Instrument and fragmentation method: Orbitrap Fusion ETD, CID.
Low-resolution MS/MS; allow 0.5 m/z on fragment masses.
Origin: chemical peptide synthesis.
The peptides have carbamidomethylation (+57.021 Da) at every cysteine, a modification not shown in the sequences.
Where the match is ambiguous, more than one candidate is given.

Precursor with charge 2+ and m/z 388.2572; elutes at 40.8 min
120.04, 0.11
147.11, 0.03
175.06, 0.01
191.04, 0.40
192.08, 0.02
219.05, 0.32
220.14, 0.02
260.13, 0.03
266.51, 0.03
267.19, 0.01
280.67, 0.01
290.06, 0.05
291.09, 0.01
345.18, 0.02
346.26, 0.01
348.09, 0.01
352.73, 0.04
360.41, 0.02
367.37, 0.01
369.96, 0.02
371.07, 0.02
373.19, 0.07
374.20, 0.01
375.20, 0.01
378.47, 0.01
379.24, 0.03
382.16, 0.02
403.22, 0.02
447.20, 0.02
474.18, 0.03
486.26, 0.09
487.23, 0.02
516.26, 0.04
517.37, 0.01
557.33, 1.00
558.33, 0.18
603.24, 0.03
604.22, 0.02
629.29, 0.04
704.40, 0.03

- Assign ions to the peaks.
  y1 +K 147.11
y2 +I 260.13
y3 +L 373.19
y4 +L 486.26
y5 +A 557.33
b2 +FA 219.05
b3 +A 290.06
b4 +L 403.22
b5 +L 516.26
b6 +I 629.29
a2 191.04
prec-H2O++ 379.24
y3 iso1 374.20
y4 iso1 487.23
b5 iso1 517.37
y5 iso1 558.33

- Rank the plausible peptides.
  FAALLIK (prob. 0.98)

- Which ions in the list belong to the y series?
  y1, y2, y3, y4 and y5.